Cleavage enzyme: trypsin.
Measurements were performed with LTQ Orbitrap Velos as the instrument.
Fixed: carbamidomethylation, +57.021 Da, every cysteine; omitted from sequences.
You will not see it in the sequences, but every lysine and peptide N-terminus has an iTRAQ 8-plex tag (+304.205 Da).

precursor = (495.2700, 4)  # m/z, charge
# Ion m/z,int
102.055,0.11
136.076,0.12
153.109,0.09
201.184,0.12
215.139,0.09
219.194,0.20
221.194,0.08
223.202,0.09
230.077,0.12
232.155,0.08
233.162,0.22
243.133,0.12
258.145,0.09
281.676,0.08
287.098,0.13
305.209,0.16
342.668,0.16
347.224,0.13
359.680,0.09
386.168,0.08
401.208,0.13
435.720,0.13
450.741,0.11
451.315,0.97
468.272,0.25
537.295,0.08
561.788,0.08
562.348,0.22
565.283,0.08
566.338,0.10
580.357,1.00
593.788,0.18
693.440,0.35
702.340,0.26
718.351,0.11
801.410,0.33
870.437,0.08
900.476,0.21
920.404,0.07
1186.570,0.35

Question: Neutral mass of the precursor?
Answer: That works out to 1977.051 Da: (m/z − 1.00728) × 4.

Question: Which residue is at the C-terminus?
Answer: That is lysine (K).

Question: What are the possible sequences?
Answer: YSM[+15.9949]VVNDGVIEK (confidence 0.90)

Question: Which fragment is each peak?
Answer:
ion	m/z
immonium E	102.055
immonium Y	136.076
int. IE-CO	215.139
int. ND	230.077
int. IE	243.133
y(2)-H2O^2	281.676
int. NDG	287.098
tag ion	305.209
y(3)^2	347.224
int. VNDG	386.168
y(1)	451.315
b(1)	468.272
b(2)-H2O	537.295
y(2)-H2O	562.348
y(2)	580.357
y(3)	693.440
b(3)	702.340
b(4)	801.410
b(5)	900.476
b(8)	1186.570

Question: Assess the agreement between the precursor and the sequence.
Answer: The m/z calculates to 495.2748, so the error is -9.8 ppm.

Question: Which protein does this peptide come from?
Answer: Peroxiredoxin (PHATRDRAFT_22388, B7G6X0), residues 188 to 199.